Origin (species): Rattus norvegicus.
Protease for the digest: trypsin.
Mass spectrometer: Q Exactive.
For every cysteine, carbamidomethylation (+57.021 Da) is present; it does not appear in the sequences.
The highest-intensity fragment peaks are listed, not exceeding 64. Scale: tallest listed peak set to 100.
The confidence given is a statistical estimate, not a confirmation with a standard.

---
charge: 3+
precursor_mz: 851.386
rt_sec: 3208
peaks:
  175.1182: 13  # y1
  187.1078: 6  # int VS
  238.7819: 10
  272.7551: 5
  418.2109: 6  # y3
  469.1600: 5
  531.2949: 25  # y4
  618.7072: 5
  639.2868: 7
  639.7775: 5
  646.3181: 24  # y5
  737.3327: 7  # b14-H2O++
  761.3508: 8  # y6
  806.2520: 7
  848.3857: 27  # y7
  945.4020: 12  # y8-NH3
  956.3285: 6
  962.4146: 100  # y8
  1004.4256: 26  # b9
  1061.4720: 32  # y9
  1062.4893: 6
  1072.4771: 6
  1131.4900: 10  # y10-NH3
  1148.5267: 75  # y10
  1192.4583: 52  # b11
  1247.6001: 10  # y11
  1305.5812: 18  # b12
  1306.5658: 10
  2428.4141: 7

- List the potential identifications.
  YMN(deam)GHSDVVMGLVSVNSDDLNER
Conf.: 85%
Other possibilities: other (prob. 15%)

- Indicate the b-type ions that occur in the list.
  b9, b11 and b12.

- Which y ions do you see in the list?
  y1, y3, y4, y5, y6, y7, y8, y9, y10 and y11.

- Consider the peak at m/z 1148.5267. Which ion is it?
  What appears at m/z 1148.5267 is y10, namely the last 10 residues (SVNSDDLNER), charge 1+.

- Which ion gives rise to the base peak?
  m/z 962.4146 is assigned as y8, that is, the last 8 residues (NSDDLNER), charge 1+.